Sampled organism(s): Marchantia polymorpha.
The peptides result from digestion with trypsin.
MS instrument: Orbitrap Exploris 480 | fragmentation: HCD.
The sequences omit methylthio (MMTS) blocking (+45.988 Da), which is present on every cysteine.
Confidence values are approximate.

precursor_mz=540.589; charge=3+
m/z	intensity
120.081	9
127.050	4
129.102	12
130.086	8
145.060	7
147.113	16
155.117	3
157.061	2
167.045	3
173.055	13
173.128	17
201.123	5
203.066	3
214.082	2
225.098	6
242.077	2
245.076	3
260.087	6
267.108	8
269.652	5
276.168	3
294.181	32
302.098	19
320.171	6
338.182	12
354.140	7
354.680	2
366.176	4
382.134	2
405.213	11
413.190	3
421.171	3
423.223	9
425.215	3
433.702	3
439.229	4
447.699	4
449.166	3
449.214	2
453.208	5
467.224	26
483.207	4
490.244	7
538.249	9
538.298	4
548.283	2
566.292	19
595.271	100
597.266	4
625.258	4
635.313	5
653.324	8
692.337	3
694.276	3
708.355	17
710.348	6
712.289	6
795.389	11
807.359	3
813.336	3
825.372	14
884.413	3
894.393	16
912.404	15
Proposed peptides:
1. LSHEVSGDSLGDEFK (99%)
Elemental formula: C69H106N18O27
Calculated monoisotopic mass: 1618.7475 Da
Intensity explained: 90%
Order not fixed by the main ion series: L1-S2
Ions assigned: y(1) (147.113) | y(2) (294.181) | y(3) (423.223) | y(4) (538.249) | y(5) (595.271) | y(6) (708.355) | y(6)^2 (354.680) | y(7) (795.389) | b(2) (201.123) | b(3) (338.182) | b(4) (467.224) | b(5) (566.292) | b(6) (653.324) | b(7) (710.348) | b(8) (825.372) | b(8)^2 (413.190) | b(9) (912.404) | y(1)-H2O (129.102) | y(1)-NH3 (130.086) | y(2)-H2O (276.168) | y(3)-H2O (405.213) | b(3)-H2O (320.171) | b(4)-H2O (449.214) | b(5)-H2O (548.283) | b(6)-H2O (635.313) | b(7)-H2O (692.337) | b(8)-H2O (807.359) | b(9)-H2O (894.393) | b(9)-H2O^2 (447.699) | a(2) (173.128) | a(4) (439.229) | a(5) (538.298) | a(9) (884.413) | internal-SG-H2O (127.050) | internal-SG (145.060) | internal-GD (173.055) | internal-DS (203.066) | internal-SH (225.098) | internal-SGD-H2O (242.077) | internal-DE (245.076) | internal-SGD (260.087) | internal-HE (267.108) | internal-GDE (302.098) | internal-SHE (354.140) | internal-HEV (366.176) | internal-GDEF (449.166) | internal-SHEV (453.208) | immonium F (120.081)